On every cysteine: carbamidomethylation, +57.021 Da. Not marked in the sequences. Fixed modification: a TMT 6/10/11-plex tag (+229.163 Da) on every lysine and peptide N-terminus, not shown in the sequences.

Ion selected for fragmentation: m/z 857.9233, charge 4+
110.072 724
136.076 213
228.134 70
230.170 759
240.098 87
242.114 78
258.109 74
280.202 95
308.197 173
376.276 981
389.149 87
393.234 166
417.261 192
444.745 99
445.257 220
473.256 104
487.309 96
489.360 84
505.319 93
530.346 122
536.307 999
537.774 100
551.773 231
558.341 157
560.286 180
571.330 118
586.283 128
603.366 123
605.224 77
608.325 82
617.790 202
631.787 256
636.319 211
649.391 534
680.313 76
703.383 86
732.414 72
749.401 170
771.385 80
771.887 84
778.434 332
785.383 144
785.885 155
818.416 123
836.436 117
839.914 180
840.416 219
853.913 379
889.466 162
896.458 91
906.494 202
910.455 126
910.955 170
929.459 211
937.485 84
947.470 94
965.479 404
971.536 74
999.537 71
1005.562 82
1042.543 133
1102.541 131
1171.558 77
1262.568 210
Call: ENYLSEHCPPLHIPGSM[Oxidation]SEVQELCK (98%)
Elemental formula: C142[13C]8H236N36[15N]2O47S3; Intensity explained: 74%; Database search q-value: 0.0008; Precursor neutral mass: 3427.664 Da; Order not fixed by the main ion series: E1-N2, P10-L11, P14-E19
Marked peaks: 376.28 (y1 +K), 536.31 (y2 +C), 649.39 (y3 +L), 778.43 (y4 +E), 906.49 (y5 +Q), 1005.56 (y6 +V), 473.26 (b2 +EN), 636.32 (b3 +Y), 749.40 (b4 +L), 836.44 (b5 +S), 965.48 (b6 +E), 1102.54 (b7 +H), 551.77 (b7(2+)), 1262.57 (b8 +C), 631.79 (b8(2+)), 680.31 (b9(2+) +P), 785.38 (b11(2+) +PL), 853.91 (b12(2+) +H), 910.46 (b13(2+) +I), 889.47 (y5-17), 444.75 (y5-18(2+)), 947.47 (b6-18), 445.26 (a2), 608.33 (a3), 937.49 (a6), 228.13 (internal VQ), 240.10 (internal QE-18), 242.11 (internal PGS), 258.11 (internal QE), 308.20 (internal PPL), 389.15 (internal PGSM[Oxidation]), 558.34 (internal PPLHI), 605.22 (internal PGSM[Oxidation]SE), 110.07 (immonium H), 136.08 (immonium Y), 230.17 (cleaved tag), 785.89 (b11(2+) isotope), 910.96 (b13(2+) isotope)

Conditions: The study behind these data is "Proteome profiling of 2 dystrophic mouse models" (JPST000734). The sample was sourced from Mus musculus. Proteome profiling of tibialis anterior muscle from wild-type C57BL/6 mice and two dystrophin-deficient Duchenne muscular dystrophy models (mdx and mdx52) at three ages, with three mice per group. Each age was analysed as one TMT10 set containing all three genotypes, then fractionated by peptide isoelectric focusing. Sample conditions: strain: C57BL/6 background; material: tibialis anterior muscle; health: mixed: healthy and Duchenne muscular dystrophy models; time: 16 weeks of age; multiplexed genotypes: wild type, mdx, mdx52 (3 mice each); fraction: IEF fraction 71. The proteins underwent trypsin digestion. Fragmentation was carried out by HCD, with Q Exactive as the instrument.